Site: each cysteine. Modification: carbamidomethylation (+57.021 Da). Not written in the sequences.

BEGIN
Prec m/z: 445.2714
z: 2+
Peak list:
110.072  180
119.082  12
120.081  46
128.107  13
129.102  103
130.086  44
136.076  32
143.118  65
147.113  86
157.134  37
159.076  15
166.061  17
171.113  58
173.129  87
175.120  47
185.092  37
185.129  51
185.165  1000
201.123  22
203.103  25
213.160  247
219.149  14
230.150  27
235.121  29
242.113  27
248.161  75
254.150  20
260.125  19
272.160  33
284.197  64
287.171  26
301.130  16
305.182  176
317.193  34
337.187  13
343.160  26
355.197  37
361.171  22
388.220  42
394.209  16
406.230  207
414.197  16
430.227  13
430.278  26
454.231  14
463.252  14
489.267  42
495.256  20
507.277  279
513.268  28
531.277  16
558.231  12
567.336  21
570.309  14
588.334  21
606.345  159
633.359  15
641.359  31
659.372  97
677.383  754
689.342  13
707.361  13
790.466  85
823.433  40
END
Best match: VIAVTTGTK (firm)
Modified residues: none
Elemental formula: C39H72N10O13
Monoisotopic mass: 888.5280 Da
Precursor error: +0.2 ppm
Share of listed intensity explained: 83%
Bond coverage: 8 of 8
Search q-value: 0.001
Precursor neutral mass: 888.528 Da
Stretches of unproven order: none
What each peak is: 185.17 a2; 677.38 y7; 507.28 y5; 213.16 b2; 406.23 y4; 305.18 y3; 606.35 y6; 129.10 y1-H2O; 659.37 y7-H2O; 173.13 int VT-CO; 147.11 y1; 790.47 y8; 248.16 y2; 143.12 int AV-CO; 284.20 b3; 171.11 int AV; 185.13 int IA; 130.09 y1-NH3; 489.27 y5-H2O; 388.22 y4-H2O; 157.13 int IA-CO; 185.09 int TT-H2O; 272.16 int AVT; 230.15 y2-H2O; 242.11 int TTG-H2O; 287.17 y3-H2O; 203.10 int TT; 201.12 int VT; 361.17 int TTGT; 588.33 y6-H2O; 254.15 int AVT-H2O; 260.13 int TTG; 159.08 int TG

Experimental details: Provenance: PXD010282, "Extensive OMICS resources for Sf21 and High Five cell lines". Species listed for the study: Spodoptera frugiperda and Trichoplusia ni. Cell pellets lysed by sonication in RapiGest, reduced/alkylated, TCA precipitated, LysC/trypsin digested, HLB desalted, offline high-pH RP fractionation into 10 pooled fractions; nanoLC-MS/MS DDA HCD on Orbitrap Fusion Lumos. The digest was prepared with trypsin. Charge deconvolution was applied to those fragments whose charge was readable.